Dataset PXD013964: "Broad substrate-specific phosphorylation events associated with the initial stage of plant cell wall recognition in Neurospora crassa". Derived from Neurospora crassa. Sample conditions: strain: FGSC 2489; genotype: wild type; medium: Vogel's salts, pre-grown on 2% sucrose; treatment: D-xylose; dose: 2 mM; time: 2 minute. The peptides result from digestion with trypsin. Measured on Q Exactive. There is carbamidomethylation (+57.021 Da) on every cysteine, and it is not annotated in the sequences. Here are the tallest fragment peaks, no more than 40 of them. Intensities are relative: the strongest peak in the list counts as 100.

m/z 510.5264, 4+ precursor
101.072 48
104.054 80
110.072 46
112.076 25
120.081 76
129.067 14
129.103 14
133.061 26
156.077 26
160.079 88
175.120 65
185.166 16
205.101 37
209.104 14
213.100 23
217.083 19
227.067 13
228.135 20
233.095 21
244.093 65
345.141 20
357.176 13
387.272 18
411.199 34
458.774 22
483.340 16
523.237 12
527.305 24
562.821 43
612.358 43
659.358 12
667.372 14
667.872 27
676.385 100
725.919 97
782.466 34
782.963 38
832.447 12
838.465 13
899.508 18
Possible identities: {"MTDQLVQVAHFRPEVLR": "99%"}
Modified residues: none
Calculated monoisotopic mass: 2038.0782 Da
Error: -0.8 ppm
Matched intensity: 74%
Backbone bonds with an ion: 10 of 16
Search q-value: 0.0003
Protein's organism: Neurospora crassa
Stretches of unproven order: M1-T2, D3-Q4, F11-E14, V15-L16
What each peak is: 101.072 imm. Q | 104.054 imm. M | 110.072 imm. H | 120.081 imm. F | 175.120 y1 | 205.101 a2 | 209.104 int. AH | 217.083 int. TD | 228.135 int. VQ | 233.095 b2 | 244.093 int. DQ | 345.141 int. TDQ | 357.176 int. DQL | 387.272 y3 | 458.774 y7^2 | 527.305 y8^2 | 562.821 y9^2 | 612.358 y10^2 | 667.372 y11-H2O^2 | 667.872 y11-NH3^2 | 676.385 y11^2 | 725.919 y12^2 | 782.466 y13^2 | 782.963 y13^2 iso1 | 899.508 y7-NH3